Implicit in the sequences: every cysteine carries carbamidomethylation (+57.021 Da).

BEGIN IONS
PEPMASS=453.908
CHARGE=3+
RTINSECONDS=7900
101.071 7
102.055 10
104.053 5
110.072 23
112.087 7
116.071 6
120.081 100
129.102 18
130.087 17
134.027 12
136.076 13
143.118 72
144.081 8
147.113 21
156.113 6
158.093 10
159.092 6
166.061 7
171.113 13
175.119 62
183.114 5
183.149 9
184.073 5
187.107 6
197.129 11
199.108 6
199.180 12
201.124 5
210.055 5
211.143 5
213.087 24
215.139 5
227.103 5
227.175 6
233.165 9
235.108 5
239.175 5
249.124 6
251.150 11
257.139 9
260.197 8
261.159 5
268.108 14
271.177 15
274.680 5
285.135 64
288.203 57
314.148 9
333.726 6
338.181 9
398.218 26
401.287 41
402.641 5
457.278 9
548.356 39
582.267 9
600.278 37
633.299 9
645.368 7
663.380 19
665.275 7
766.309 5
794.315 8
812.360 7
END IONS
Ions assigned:
110.072 → imm H
112.087 → imm R-NH3
120.081 → imm F
158.093 → y1-NH3
175.119 → y1
183.114 → int. LS-H2O
199.180 → int. LL-CO
201.124 → int. LS
213.087 → int. DP
227.175 → int. LL
233.165 → int. FL-CO
251.150 → int. HL
257.139 → a2
261.159 → int. FL
271.177 → y2-NH3
274.680 → y4 2+
285.135 → b2
288.203 → y2
338.181 → int. HLS
398.218 → b3
401.287 → y3
548.356 → y4
582.267 → b5-H2O
600.278 → b5
645.368 → y5-H2O
663.380 → y5
812.360 → b7
Call: FHLSDPDFLLR, 99%
Modified residues: none | Share of listed intensity explained: 63% | Bond coverage: 8 of 10 | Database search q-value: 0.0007 | Precursor neutral mass: 1358.702 Da | Order not fixed by the main ion series: F1-H2, S4-D5

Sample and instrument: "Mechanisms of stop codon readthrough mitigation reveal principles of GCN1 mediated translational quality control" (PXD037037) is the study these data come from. Species listed for the study: Caenorhabditis elegans and Homo sapiens. Peptides were generated by digestion with trypsin. These are HCD spectra acquired on Q Exactive HF.